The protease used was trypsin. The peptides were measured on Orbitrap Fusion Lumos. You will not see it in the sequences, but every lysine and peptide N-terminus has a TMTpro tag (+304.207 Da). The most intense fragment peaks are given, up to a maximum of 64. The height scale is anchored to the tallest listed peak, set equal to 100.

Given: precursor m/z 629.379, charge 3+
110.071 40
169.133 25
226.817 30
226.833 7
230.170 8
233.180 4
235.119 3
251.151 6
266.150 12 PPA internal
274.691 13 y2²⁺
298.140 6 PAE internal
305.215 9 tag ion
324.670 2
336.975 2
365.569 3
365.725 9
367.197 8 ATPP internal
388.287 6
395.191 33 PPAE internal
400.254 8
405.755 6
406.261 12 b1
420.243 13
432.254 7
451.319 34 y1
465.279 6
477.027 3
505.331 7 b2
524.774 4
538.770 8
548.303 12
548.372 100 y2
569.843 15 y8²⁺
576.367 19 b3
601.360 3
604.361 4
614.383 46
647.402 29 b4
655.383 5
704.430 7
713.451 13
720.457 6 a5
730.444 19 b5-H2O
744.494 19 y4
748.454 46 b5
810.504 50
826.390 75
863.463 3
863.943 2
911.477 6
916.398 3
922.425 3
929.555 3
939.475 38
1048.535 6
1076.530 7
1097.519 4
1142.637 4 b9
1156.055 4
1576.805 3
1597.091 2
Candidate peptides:
* TVAATPPAEPVPK (0.99)
Elemental formula: C74[13C]14H146N16[15N]4O24; Calculated mass: 1885.1170 Da; Bond coverage: 8 of 12; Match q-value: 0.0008; Neutral mass: 1885.115 Da; Residues whose order the peaks leave open: P6-E9, P10-V11
Probable second peptide in the scan: DQYDLHPVYK, charge 3, m/z 629.35; its peaks: 548.303 -> b2, 614.383 -> y2, 713.451 -> y3, 810.504 -> y4, 826.390 -> b4, 939.475 -> b5, 1076.530 -> b6